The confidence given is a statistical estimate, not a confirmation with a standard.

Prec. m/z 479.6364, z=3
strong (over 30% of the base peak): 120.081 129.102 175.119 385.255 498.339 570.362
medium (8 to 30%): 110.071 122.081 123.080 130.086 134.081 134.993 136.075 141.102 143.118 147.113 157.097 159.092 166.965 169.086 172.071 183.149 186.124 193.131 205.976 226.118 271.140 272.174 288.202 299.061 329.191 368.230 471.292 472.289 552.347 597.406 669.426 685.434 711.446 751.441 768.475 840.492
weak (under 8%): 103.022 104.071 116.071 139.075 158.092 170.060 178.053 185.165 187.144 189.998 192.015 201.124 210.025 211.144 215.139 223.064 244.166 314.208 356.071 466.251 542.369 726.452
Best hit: (+57.02)-KATLVVGNVLPLR (0.50); alternatively K(+57.02)ATLVVGNVLPLR (0.25); alternatively another sequence or form (0.25)
Ions assigned, assuming the first:
385.255: y3+
498.339: y4+
175.119: y1+
120.081: b2-H2O++
570.362: b5+
129.102: internal-VG-CO
768.475: y7+
368.230: y3-NH3+
186.124: b1+
597.406: y5+
183.149: internal-LP-CO
471.292: b4+
172.071: internal-GN
840.492: b8+
751.441: y7-NH3+
271.140: internal-VGN
193.131: y3++
711.446: y6+
552.347: b5-H2O+
669.426: b6+
157.097: internal-VG
288.202: y2+
211.144: internal-LP
158.092: y1-NH3+
726.452: b7+
314.208: internal-TLV
215.139: internal-TL
187.144: internal-TL-CO
542.369: a5+

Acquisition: Source species: Arabidopsis thaliana. The sample: material: 7-day-old seedling lysate. Digestion: trypsin. The mass spectrometer was Q Exactive HF-X.